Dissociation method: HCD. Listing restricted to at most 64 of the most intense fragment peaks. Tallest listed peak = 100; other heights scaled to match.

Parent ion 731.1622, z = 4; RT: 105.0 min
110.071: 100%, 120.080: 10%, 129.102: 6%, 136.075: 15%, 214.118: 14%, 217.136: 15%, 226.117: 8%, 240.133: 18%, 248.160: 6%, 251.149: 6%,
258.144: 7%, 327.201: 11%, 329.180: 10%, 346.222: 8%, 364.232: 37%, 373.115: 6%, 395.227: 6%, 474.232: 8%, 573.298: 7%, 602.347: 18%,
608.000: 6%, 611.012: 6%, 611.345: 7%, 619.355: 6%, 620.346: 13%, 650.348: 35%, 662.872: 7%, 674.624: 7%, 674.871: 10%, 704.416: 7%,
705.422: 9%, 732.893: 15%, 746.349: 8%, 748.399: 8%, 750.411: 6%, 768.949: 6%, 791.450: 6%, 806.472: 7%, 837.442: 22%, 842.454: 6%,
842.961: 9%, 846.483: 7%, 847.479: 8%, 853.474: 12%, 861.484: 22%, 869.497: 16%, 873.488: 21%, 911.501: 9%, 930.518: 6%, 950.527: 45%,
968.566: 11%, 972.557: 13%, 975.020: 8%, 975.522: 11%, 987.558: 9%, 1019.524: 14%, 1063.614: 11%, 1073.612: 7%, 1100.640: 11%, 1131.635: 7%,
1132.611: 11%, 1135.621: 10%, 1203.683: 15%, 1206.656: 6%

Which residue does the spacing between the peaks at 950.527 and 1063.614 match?
Difference 113.087, in line with leucine or isoleucine (L/I) (residue mass 113.084).

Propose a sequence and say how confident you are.
1) LLHPQTSPLLHSLVGQHILSVQQFTK (very high)

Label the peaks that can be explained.
H immonium 110.071, y8 950.527, b3 364.232, y7 837.442, b16++ 861.484, b17+++ 620.346, y23+++ 853.474, b10 1100.640, y9 1063.614, F immonium 120.080, y24++++ isotope 674.871, y15++ 842.961, y16++ 911.501, b9 987.558, internal-PQ 226.117, b3-H2O 346.222, b12++ 662.872, y24++++ 674.624, b11++ 619.355, b14++ 768.949, internal-LH 251.149, y2 248.160, y1-H2O 129.102, y6 750.411, y16+++ 608.000, y3 395.227